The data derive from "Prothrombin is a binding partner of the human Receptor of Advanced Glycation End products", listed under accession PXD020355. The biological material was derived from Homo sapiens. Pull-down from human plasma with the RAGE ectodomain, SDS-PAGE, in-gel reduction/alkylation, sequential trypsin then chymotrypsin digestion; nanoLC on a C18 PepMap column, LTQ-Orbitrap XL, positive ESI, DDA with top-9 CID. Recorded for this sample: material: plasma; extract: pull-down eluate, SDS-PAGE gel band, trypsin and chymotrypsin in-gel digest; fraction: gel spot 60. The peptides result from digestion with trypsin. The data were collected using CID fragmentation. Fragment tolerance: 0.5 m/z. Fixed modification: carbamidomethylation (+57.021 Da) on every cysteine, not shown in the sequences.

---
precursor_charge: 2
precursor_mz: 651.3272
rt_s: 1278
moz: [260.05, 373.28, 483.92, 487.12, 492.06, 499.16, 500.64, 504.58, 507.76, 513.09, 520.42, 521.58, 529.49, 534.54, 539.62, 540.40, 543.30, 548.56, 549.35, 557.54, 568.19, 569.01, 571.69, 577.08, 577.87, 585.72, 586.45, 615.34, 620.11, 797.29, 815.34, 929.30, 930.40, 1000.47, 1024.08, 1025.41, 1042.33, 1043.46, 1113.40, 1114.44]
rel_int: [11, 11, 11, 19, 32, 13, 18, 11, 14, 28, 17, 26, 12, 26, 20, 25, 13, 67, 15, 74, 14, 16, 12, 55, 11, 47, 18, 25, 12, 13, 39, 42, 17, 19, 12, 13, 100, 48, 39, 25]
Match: FDHTNSLNIAGL [confident]
Mods: none | Molecular formula: C57H88N16O19 | Cleavages seen: 7 of 11 | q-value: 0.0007 | Neutral mass: 1300.640 Da | Cleavage: one end was not made by the enzyme | Residues whose order the peaks leave open: F1-D2, H3-N5, S6-L7
Matched peaks: b9 at 1042.33, b10^2+ at 557.54, b9 isotope at 1043.46, b11^2+ at 585.72, b8 at 929.30, b7 at 815.34, b10 at 1113.40, b5 at 615.34, b10 isotope at 1114.44, y5 at 487.12, y10^2+ at 520.42, b8 isotope at 930.40, b7-18 at 797.29, b9-17 at 1025.41, y3 at 260.05, y4 at 373.28